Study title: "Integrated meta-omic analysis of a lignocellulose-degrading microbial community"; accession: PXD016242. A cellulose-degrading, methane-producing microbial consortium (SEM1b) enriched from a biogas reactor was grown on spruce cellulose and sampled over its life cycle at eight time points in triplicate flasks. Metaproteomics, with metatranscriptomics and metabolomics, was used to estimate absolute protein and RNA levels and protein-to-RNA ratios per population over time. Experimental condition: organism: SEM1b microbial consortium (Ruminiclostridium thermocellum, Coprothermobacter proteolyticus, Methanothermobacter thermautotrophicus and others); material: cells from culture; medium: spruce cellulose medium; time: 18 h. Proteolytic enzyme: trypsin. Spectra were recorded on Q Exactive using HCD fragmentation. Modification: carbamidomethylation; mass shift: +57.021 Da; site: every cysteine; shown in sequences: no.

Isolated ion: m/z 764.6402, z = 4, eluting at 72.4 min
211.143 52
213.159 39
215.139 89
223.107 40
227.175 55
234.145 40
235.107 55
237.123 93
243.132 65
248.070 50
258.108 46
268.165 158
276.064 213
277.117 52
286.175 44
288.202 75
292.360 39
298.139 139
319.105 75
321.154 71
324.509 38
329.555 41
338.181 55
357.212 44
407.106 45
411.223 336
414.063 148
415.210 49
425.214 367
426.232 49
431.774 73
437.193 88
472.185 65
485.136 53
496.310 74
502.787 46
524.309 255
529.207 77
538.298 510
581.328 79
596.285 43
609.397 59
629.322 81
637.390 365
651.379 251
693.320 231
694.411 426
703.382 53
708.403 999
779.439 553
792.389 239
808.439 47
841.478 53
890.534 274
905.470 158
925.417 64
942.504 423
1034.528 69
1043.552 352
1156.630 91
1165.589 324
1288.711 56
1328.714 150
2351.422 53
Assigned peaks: 338.181 y2 | 425.214 y3 | 538.298 y4 | 651.379 y5 | 708.403 y6 | 779.439 y7 | 942.504 y8 | 1043.552 y9 | 1156.630 y10 | 1328.714 y12 | 211.143 b2 | 411.223 b4 | 524.309 b5 | 637.390 b6 | 694.411 b7 | 890.534 b9 | 1165.589 b11 | 321.154 y2-NH3 | 496.310 a5 | 609.397 a6 | 215.139 int(LT) | 227.175 int(LL) | 235.107 int(YA) | 243.132 int(EL) | 248.070 int(CS) | 268.165 int(LGP) | 276.064 int(CD) | 286.175 int(ALT) | 298.139 int(PAE) | 319.105 int(CSA) | 357.212 int(ALTA) | 407.106 int(CDM) | 472.185 int(PVCD) | 581.328 int(PAELLG)
Candidate peptides:
1) LPAELLGPVCDMCSALTAITYAGILSYR (confidence 0.99)
Modifications: only the fixed ones
Formula: C135H219N33O41S3
Monoisotopic mass: 3054.5228 Da
Matched intensity: 76%
Bonds covered: 17 of 27
Taxon: Methanothermobacter thermautotrophicus
Neutral mass: 3054.532 Da
Residues whose order the peaks leave open: L1-P2, A3-E4, P8-V9, C10-D11, M12-L16, T17-A18, Y27-R28